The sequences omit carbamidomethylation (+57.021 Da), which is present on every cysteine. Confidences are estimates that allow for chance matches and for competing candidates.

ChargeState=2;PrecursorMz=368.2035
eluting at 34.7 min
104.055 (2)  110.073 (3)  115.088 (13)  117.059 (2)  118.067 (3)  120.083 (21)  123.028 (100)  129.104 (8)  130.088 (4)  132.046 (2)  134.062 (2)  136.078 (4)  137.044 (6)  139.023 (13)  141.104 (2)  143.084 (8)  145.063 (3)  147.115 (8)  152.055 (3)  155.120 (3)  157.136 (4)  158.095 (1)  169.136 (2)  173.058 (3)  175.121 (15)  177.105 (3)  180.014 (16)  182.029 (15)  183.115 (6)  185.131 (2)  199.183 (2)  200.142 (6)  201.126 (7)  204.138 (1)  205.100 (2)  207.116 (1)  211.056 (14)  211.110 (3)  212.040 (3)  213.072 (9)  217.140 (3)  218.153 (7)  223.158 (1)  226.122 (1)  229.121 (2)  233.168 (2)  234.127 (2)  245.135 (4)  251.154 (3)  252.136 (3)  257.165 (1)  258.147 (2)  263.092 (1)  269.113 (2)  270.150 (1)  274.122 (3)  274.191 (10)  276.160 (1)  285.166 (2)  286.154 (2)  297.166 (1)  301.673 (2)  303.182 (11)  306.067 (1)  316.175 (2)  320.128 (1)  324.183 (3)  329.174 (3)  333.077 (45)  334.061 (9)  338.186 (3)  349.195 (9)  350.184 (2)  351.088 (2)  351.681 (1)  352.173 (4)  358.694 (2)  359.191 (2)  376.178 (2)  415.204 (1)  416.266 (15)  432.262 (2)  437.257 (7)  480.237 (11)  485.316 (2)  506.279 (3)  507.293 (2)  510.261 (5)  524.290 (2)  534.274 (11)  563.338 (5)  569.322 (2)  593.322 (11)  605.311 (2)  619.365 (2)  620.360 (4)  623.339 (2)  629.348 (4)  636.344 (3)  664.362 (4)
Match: AALMMAK (0.90)
Modified residues: none
Molecular formula: C31H58N8O8S2
Monoisotopic mass: 734.3819 Da
Cleavages seen: 6 of 6
Residues whose order the peaks leave open: none
Ion assignments: 104.06: immonium M, 115.09: a2, 129.10: y1-H2O, 130.09: y1-NH3, 143.08: b2, 147.12: y1, 200.14: y2-H2O, 201.13: y2-NH3, 218.15: y2, 297.17: y5(2+), 349.20: y3, 480.24: y4, 593.32: y5, 664.36: y6

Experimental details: Experimental condition: material: bacterial cells; medium: meat simulation medium; time: exponential growth phase. Enzymatic digestion was performed using trypsin. Note that the data were acquired on Q Exactive HF-X with HCD fragmentation.